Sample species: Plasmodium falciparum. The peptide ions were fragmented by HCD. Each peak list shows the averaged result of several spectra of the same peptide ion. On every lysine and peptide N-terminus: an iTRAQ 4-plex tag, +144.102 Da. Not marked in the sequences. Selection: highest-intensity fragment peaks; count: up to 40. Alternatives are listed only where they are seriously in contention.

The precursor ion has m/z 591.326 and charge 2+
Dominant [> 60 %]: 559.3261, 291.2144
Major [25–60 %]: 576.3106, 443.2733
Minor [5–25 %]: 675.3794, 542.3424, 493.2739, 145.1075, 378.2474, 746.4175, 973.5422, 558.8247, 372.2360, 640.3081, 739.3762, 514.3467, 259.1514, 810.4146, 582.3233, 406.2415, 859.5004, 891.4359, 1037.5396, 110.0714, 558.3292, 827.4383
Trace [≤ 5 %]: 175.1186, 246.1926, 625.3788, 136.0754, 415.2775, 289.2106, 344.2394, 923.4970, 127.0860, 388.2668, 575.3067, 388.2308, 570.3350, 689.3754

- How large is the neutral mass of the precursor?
  1180.637 Da, from (m/z − 1.00728) × 2.

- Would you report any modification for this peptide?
  Yes, list oxidation on M5.

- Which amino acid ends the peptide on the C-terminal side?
  K, that is, lysine.

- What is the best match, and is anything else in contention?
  {"NLAVM[+15.9949]SDK": "near certain, 99%"}

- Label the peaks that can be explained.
  145.11 = tag ion; 259.15 = b1; 291.21 = y1; 344.24 = a2; 372.24 = b2; 388.23 = y2-18; 406.24 = y2; 415.28 = a3; 443.27 = b3; 493.27 = y3; 514.35 = a4; 542.34 = b4; 559.33 = precursor-64^2; 576.31 = y4-64; 582.32 = precursor-18^2; 625.38 = b5-64; 640.31 = y4; 675.38 = y5-64; 689.38 = b5; 739.38 = y5; 746.42 = y6-64; 810.41 = y6; 827.44 = b7-64; 859.50 = y7-64; 891.44 = b7; 923.50 = y7

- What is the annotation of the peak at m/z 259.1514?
  Ion: b1. m/z: 259.1514. Corresponds to the first residue (N), charge 1+.

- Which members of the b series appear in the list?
  b1, b2, b3, b4, b5 and b7.

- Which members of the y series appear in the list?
  y1, y2, y3, y4, y5, y6 and y7.